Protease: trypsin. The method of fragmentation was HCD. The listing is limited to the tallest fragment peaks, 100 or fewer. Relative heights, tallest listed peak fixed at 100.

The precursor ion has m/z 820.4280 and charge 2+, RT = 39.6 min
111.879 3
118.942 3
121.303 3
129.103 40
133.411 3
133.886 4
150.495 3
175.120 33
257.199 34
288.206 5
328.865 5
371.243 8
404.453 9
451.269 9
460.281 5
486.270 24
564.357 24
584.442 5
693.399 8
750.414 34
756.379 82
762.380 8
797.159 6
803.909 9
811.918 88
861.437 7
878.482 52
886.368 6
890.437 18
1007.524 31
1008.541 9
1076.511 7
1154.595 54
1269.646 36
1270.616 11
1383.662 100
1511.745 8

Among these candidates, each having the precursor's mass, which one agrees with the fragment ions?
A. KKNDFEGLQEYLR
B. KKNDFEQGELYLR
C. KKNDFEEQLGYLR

The answer is B.

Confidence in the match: secure
Fragment annotation:
- y1, 175.120
- b2, 257.199
- y2, 288.206
- b3, 371.243
- y3, 451.269
- b4, 486.270
- y4, 564.357
- y5, 693.399
- y6, 750.414
- y12(2+), 756.379
- b6, 762.380
- precursor-NH3(2+), 811.918
- y7-NH3, 861.437
- y7, 878.482
- b7, 890.437
- y8, 1007.524
- b9, 1076.511
- y9, 1154.595
- y11, 1383.662
- y12, 1511.745